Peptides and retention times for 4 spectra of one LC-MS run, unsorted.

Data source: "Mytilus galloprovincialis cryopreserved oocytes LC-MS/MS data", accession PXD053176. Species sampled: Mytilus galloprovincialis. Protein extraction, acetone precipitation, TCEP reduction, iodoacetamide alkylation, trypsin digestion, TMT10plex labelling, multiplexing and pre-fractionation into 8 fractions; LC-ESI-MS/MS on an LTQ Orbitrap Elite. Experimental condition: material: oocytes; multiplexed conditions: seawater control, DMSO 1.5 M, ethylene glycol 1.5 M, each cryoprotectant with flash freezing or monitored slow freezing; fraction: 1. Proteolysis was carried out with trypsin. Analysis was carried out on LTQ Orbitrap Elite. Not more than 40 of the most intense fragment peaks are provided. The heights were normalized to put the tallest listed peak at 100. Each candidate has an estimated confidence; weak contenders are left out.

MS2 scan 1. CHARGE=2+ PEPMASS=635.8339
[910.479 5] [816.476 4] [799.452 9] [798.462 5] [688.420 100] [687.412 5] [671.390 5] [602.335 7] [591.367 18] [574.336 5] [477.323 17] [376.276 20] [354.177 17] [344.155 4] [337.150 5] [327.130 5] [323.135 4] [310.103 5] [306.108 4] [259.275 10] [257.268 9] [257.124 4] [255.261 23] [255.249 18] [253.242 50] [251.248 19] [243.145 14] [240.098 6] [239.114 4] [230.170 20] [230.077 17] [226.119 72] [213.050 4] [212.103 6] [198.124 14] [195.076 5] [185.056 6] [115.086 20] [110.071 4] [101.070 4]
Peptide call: DNPQQPNTK(+229.16) [almost certain]
Assignments:
[910.479 5] [none] [816.476 4] [y5] [799.452 9] [y5-NH3] [798.462 5] [y5-H2O] [688.420 100] [y4] [687.412 5] [none] [671.390 5] [y4-NH3] [602.335 7] [none] [591.367 18] [y3] [574.336 5] [y3-NH3] [477.323 17] [y2] [376.276 20] [y1] [354.177 17] [PQQ internal] [344.155 4] [none] [337.150 5] [none] [327.130 5] [b3] [323.135 4] [none] [310.103 5] [b3-NH3] [306.108 4] [none] [259.275 10] [none] [257.268 9] [none] [257.124 4] [none] [255.261 23] [none] [255.249 18] [none] [253.242 50] [none] [251.248 19] [none] [243.145 14] [none] [240.098 6] [none] [239.114 4] [none] [230.170 20] [cleaved tag] [230.077 17] [b2] [226.119 72] [none] [213.050 4] [b2-NH3] [212.103 6] [none] [198.124 14] [none] [195.076 5] [none] [185.056 6] [none] [115.086 20] [none] [110.071 4] [none] [101.070 4] [immonium Q]
tR = 46.0 min

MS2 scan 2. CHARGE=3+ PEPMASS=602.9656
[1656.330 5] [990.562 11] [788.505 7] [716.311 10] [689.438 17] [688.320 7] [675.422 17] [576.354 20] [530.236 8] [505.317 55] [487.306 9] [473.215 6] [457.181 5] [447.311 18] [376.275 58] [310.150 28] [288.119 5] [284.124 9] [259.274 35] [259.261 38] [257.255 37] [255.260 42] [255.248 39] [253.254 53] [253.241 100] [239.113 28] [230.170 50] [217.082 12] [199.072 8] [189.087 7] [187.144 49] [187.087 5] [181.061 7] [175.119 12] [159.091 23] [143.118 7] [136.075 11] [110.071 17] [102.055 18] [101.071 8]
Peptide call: THAYGWESEAAVEK(+229.16) [almost certain]
Assignments:
[1656.330 5] [none] [990.562 11] [none] [788.505 7] [none] [716.311 10] [b6] [689.438 17] [none] [688.320 7] [a6] [675.422 17] [y4] [576.354 20] [none] [530.236 8] [b5] [505.317 55] [y2] [487.306 9] [y2-H2O] [473.215 6] [b4] [457.181 5] [none] [447.311 18] [none] [376.275 58] [y1] [310.150 28] [b3] [288.119 5] [SEA internal] [284.124 9] [none] [259.274 35] [none] [259.261 38] [none] [257.255 37] [none] [255.260 42] [none] [255.248 39] [none] [253.254 53] [none] [253.241 100] [none] [239.113 28] [b2] [230.170 50] [cleaved tag] [217.082 12] [none] [199.072 8] [none] [189.087 7] [none] [187.144 49] [none] [187.087 5] [none] [181.061 7] [none] [175.119 12] [none] [159.091 23] [immonium W] [143.118 7] [none] [136.075 11] [immonium Y] [110.071 17] [immonium H] [102.055 18] [immonium E] [101.071 8] [none]
tR = 89.5 min

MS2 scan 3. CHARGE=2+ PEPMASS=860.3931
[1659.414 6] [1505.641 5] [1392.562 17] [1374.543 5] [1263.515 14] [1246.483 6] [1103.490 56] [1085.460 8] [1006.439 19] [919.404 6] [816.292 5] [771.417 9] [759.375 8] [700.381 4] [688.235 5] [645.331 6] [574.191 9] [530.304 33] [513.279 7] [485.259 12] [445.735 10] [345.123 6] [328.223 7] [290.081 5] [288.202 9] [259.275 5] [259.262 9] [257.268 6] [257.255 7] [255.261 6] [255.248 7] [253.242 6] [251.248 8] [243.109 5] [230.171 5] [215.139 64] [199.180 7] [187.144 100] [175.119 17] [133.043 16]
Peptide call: TLIEC(+57.02)PSC(+57.02)NDNQIR [almost certain]
Assignments:
[1659.414 6] [none] [1505.641 5] [y12] [1392.562 17] [y11] [1374.543 5] [y11-H2O] [1263.515 14] [y10] [1246.483 6] [y10-NH3] [1103.490 56] [y9] [1085.460 8] [none] [1006.439 19] [y8] [919.404 6] [y7] [816.292 5] [none] [771.417 9] [none] [759.375 8] [y6] [700.381 4] [none] [688.235 5] [PSC(+57.02)NDN internal] [645.331 6] [y5] [574.191 9] [PSC(+57.02)ND internal] [530.304 33] [y4] [513.279 7] [y4-NH3] [485.259 12] [none] [445.735 10] [none] [345.123 6] [C(+57.02)PS internal] [328.223 7] [b3] [290.081 5] [EC(+57.02) internal] [288.202 9] [y2] [259.275 5] [none] [259.262 9] [none] [257.268 6] [none] [257.255 7] [none] [255.261 6] [none] [255.248 7] [none] [253.242 6] [none] [251.248 8] [none] [243.109 5] [NQ internal] [230.171 5] [none] [215.139 64] [b2] [199.180 7] [none] [187.144 100] [a2] [175.119 17] [y1] [133.043 16] [immonium C(cam)]
tR = 83.0 min

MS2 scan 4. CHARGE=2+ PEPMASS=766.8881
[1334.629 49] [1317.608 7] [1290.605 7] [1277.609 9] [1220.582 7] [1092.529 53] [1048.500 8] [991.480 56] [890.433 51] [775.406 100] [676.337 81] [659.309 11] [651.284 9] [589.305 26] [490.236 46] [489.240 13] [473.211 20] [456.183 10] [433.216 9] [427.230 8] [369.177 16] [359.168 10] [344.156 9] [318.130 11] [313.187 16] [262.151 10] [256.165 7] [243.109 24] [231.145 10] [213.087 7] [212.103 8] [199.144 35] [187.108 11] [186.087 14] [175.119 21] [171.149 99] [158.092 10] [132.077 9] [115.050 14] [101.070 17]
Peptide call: VVGGQTTDVSVGGNSR [almost certain]
Assignments:
[1334.629 49] [y14] [1317.608 7] [y14-NH3] [1290.605 7] [none] [1277.609 9] [y13] [1220.582 7] [y12] [1092.529 53] [y11] [1048.500 8] [none] [991.480 56] [y10] [890.433 51] [y9] [775.406 100] [y8] [676.337 81] [y7] [659.309 11] [y7-NH3] [651.284 9] [none] [589.305 26] [y6] [490.236 46] [y5] [489.240 13] [none] [473.211 20] [y5-NH3] [456.183 10] [none] [433.216 9] [y4] [427.230 8] [none] [369.177 16] [none] [359.168 10] [y3-NH3] [344.156 9] [GGQT internal] [318.130 11] [TTD internal] [313.187 16] [b4] [262.151 10] [y2] [256.165 7] [b3] [243.109 24] [GGQ internal] [231.145 10] [none] [213.087 7] [none] [212.103 8] [none] [199.144 35] [b2] [187.108 11] [VS internal] [186.087 14] [GQ internal] [175.119 21] [y1] [171.149 99] [a2] [158.092 10] [y1-NH3] [132.077 9] [none] [115.050 14] [GG internal] [101.070 17] [immonium Q]
tR = 60.5 min